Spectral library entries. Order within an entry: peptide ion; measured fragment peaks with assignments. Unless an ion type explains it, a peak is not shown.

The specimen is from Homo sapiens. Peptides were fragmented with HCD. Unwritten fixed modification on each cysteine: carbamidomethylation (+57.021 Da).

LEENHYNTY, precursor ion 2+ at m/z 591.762
(215.1422 | 100) a2
(182.0839 | 65) y1
(136.0778 | 64) imm. Y
(243.1375 | 62) b2
(283.1330 | 38) y2
(900.3965 | 36) b7
(786.3528 | 25) b6
(381.1577 | 25) int. ENH
(940.3969 | 25) y7
(923.3718 | 21) y7-NH3
(623.2915 | 19) b5
(544.2220 | 18) int. ENHY
(1069.4392 | 18) y8
(1052.4193 | 17) y8-NH3
(110.0734 | 16) imm. H
(595.2945 | 15) a5
(363.1471 | 13) int. ENH-H2O
(415.1788 | 13) int. NHY
(265.1226 | 13) y2-H2O
(922.3807 | 12) y7-H2O
(983.4392 | 12) b8-H2O
(1001.4501 | 11) b8
(697.3033 | 11) y5
(1051.4333 | 10) y8-H2O
(883.3701 | 10) b7-NH3
(379.1674 | 9) y3-H2O
(510.2007 | 9) int. EENH
(252.1133 | 9) int. NH
(758.3600 | 9) a6
(516.2282 | 8) int. HYNT
(301.1331 | 8) int. HY
(872.4048 | 7) a7
(216.1012 | 6) int. NT
(273.1385 | 5) int. HY-CO
(794.3248 | 5) y6-NH3
(973.4471 | 5) a8
(529.2247 | 5) int. NHYN
Probability correct: 0.99

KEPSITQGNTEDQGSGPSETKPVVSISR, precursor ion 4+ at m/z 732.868
(750.9044 | 100) y15²⁺
(757.4564 | 97) y7
(240.1341 | 77) b2-H2O
(678.8772 | 66) y13²⁺
(872.4489 | 60) y17²⁺
(258.1449 | 44) b2
(987.5018 | 42) y19²⁺
(175.1192 | 38) y1
(806.4186 | 35) y16-NH3²⁺
(555.3147 | 31) b5
(722.3950 | 31) y14²⁺
(650.3642 | 26) y12²⁺
(101.0712 | 25) imm. Q
(814.9359 | 24) y16²⁺
(986.5963 | 19) y9
(936.9672 | 17) y18²⁺
(201.1234 | 16) int. SI
(244.0924 | 16) int. DQ
(173.1285 | 15) int. SI-CO
(928.4583 | 15) y18-NH3²⁺
(561.3359 | 15) y5
(1073.0237 | 14) y21²⁺
(784.4163 | 14) b7
(167.0814 | 13) int. PS-H2O
(955.4798 | 13) b9
(185.0917 | 13) int. PS
(215.1386 | 13) int. IT
(462.2663 | 13) y4
Probability correct: 0.99

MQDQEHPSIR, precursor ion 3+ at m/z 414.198
(472.2891 | 100) y4
(546.7623 | 46) y9-NH3²⁺
(491.2429 | 33) y8²⁺
(110.0720 | 23) imm. H
(609.3497 | 23) y5
(546.2684 | 18) y9-H2O²⁺
(175.1201 | 16) y1
(305.1786 | 14) y5²⁺
(236.6487 | 13) y4²⁺
(738.3909 | 13) y6
(425.2167 | 12) y7-NH3²⁺
(375.2365 | 12) y3
(244.0937 | 10) int. QD
(555.2731 | 8) y9²⁺
(424.7245 | 8) y7-H2O²⁺
(243.0810 | 4) b2-NH3
(260.1072 | 4) b2
(288.2044 | 4) y2
(510.1984 | 4) int. DQEH
(482.7334 | 4) y8-NH3²⁺
(355.1284 | 3) int. DQE-H2O
(455.2619 | 3) y4-NH3
(267.1100 | 3) int. EH
(158.0939 | 2) y1-NH3
(360.6945 | 2) y6-H2O²⁺
(369.7014 | 2) y6²⁺
(373.1392 | 2) int. DQE
Probability correct: 0.99

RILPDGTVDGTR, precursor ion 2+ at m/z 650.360
(333.1931 | 100) y3
(967.5352 | 61) b9
(705.3636 | 50) y7
(595.3656 | 50) b5
(641.8524 | 21) precursor-NH3²⁺
(175.1217 | 19) y1
(917.4475 | 16) y9
(383.2818 | 12) b3
(1143.6212 | 8) y11
(157.1110 | 8) y1-H2O
(158.0950 | 7) y1-NH3
(578.3390 | 7) b5-NH3
(1030.5284 | 6) y10
(852.5048 | 6) b8
(950.5077 | 6) b9-NH3
(253.1692 | 6) b2-NH3
(1125.6061 | 5) b11
(641.3618 | 5) precursor-H2O²⁺
(824.5109 | 5) a8
(112.0891 | 5) imm. R-NH3
(211.1474 | 4) int. LP
(753.4440 | 4) b7
(316.1660 | 4) y3-NH3
(355.2868 | 4) a3
(1024.5664 | 4) b10
(183.1522 | 4) int. LP-CO
(431.1939 | 4) y4-NH3
(270.1974 | 3) b2
(242.2010 | 3) a2
(366.2555 | 3) b3-NH3
(259.1436 | 3) y2-NH3
(459.2271 | 3) y9²⁺
(900.4199 | 3) y9-NH3
(1097.6143 | 3) a11
(735.4263 | 2) b7-H2O
(448.2225 | 2) y4
(652.3875 | 2) b6
(820.3925 | 2) y8
(803.3674 | 2) y8-NH3
(725.4404 | 2) a7
(315.1817 | 2) y3-H2O
Probability correct: 0.99

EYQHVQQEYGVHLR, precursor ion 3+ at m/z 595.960
(581.3527 | 100) y5
(136.0759 | 73) imm. Y
(744.4178 | 56) y6
(110.0717 | 48) imm. H
(425.2621 | 46) y3
(175.1191 | 32) y1
(101.0714 | 29) imm. Q
(102.0555 | 28) a1
(873.4585 | 23) y7
(288.2027 | 22) y2
(265.1185 | 22) a2
(540.2190 | 22) b4-H2O
(639.2877 | 19) b5-H2O
(767.3441 | 13) b6-H2O
(524.3315 | 11) y4
(213.1345 | 10) y3²⁺
(1042.4614 | 9) b8
(785.3561 | 9) b6
(158.0925 | 9) y1-NH3
(200.1393 | 9) int. VQ-CO
(895.4152 | 8) b7-H2O
(237.1351 | 7) int. HV
(228.1337 | 7) int. VQ
(291.1806 | 7) y5²⁺
(1001.5126 | 7) y8
(258.1086 | 7) int. QE
(1025.4391 | 7) b8-NH3
(1129.5763 | 7) y9
(372.7106 | 6) y6²⁺
Probability correct: 0.99

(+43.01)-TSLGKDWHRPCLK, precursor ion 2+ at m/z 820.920
(996.5195 | 100) y7
(1111.5461 | 97) y8
(1296.6617 | 79) y10
(214.0823 | 78) b2-H2O
(517.2802 | 76) y4
(129.1023 | 66) y1-H2O
(810.4409 | 63) y6
(673.3811 | 49) y5
(186.1238 | 48) int. GK
(648.8348 | 45) y10²⁺
(812.4035 | 35) precursor-NH3²⁺
(748.8957 | 31) y12²⁺
(705.3776 | 27) y11²⁺
(258.0908 | 24) int. PC
(645.3205 | 23) b6
(620.3242 | 19) y9²⁺
(420.2275 | 16) y3
(1124.5576 | 16) b9
(327.1663 | 15) b3-H2O
(1239.6400 | 15) y9
(147.1129 | 14) y1
(260.1966 | 14) y2
(1094.5247 | 14) y8-NH3
(317.1813 | 13) a3
(232.0928 | 11) b2
(301.1499 | 11) int. GKD
(299.2077 | 11) int. LGK
(628.2934 | 10) b6-NH3
(1279.6443 | 10) y10-NH3
(371.1748 | 10) int. PCL
(1107.5266 | 10) b9-NH3
(480.2455 | 9) int. WHR
(414.2351 | 9) int. LGKD
(979.4894 | 9) y7-NH3
Probability correct: 0.99